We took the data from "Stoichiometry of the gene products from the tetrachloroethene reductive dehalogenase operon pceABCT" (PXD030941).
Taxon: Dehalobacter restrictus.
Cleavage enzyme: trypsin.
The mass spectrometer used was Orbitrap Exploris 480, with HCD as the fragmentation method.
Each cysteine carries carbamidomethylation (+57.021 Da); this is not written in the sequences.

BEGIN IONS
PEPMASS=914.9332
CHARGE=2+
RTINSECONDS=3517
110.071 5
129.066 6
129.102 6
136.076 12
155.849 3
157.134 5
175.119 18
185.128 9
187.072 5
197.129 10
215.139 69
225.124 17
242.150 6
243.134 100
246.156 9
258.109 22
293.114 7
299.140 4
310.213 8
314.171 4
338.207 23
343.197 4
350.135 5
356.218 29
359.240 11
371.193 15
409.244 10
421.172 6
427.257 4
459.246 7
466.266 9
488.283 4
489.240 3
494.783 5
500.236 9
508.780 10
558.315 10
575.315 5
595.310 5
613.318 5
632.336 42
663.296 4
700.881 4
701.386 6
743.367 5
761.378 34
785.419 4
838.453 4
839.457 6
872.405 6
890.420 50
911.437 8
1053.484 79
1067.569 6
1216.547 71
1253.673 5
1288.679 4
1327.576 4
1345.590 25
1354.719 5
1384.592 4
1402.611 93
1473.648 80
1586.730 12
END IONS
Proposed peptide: ELIAGEYYEEGSEIAR (confidence 99%)
Elemental formula: C80H121N19O30
Cleavages seen: 14 of 15
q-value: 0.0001
Protein match: Methionine synthase (metH, A0A857DLU9)
Location: 359-374
Precursor neutral mass: 1827.852 Da
Order taken from the database: E1-L2
Labelled peaks: 129.066 int. AG | 136.076 Imm-Y | 157.134 int. IA-CO | 175.119 y1 | 185.128 int. IA | 187.072 int. GE | 215.139 a2 | 225.124 b2-H2O | 242.150 int. IAG | 243.134 b2 | 246.156 y2 | 258.109 int. AGE | 293.114 int. EY | 314.171 int. EIA | 338.207 b3-H2O | 350.135 int. GEY | 356.218 b3 | 359.240 y3 | 371.193 int. IAGE | 409.244 b4-H2O | 421.172 int. AGEY | 427.257 b4 | 466.266 b5-H2O | 488.283 y4 | 575.315 y5 | 595.310 b6-H2O | 613.318 b6 | 632.336 y6 | 743.367 y7-H2O | 761.378 y7 | 872.405 y8-H2O | 890.420 y8 | 1053.484 y9 | 1216.547 y10 | 1327.576 y11-H2O | 1345.590 y11 | 1384.592 y12-H2O | 1402.611 y12 | 1473.648 y13 | 1586.730 y14